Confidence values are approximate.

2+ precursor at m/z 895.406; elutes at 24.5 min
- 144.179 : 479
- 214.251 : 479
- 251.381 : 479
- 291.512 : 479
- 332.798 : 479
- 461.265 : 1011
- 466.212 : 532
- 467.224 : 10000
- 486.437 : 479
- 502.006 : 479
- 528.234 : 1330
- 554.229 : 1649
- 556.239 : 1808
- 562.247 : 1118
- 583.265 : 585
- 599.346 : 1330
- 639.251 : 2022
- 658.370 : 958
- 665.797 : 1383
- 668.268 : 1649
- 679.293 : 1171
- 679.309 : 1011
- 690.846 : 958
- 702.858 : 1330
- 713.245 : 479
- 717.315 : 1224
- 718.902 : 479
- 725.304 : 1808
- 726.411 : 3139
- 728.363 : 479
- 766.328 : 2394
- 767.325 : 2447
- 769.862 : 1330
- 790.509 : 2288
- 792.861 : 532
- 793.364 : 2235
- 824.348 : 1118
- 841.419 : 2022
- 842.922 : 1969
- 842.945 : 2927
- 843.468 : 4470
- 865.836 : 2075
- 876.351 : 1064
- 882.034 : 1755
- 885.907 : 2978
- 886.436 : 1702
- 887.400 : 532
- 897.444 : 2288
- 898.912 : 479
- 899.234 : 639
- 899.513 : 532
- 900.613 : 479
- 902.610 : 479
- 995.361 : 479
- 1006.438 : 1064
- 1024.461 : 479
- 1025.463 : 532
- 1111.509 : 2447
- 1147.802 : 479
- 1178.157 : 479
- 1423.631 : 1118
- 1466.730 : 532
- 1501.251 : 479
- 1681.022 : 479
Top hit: GFYGENVKESPDYER [very strong, 99%]
Mods: none; Chemical formula: C79H112N20O28; Theoretical neutral mass: 1788.7955 Da; Share of listed intensity explained: 29%; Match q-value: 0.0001; Protein: Aldehyde dehydrogenase family 3 member A2 (ALDH3A2, A0A3Q1LJ52); Species: Bos taurus; Order not fixed by the main ion series: G1-F2, Y3-E5, K8-E9, P11-D12, Y13-R15
Interpreted peaks: 467.22 -> y3; 554.23 -> b5; 668.27 -> b6; 679.31 -> y5; 766.33 -> y6; 767.33 -> b7; 793.36 -> y13 2+; 1006.44 -> y8-NH3; 1024.46 -> b9; 1025.46 -> b9 isotope; 1111.51 -> b10

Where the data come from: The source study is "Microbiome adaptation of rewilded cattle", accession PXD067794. Species: Bos taurus. Sample conditions: material: feces; setting: rewilded free-ranging herd, forest and coastal foraging; extract: microbial cell protein, in-gel tryptic digest. The digestion used trypsin. Spectra were acquired on timsTOF Pro.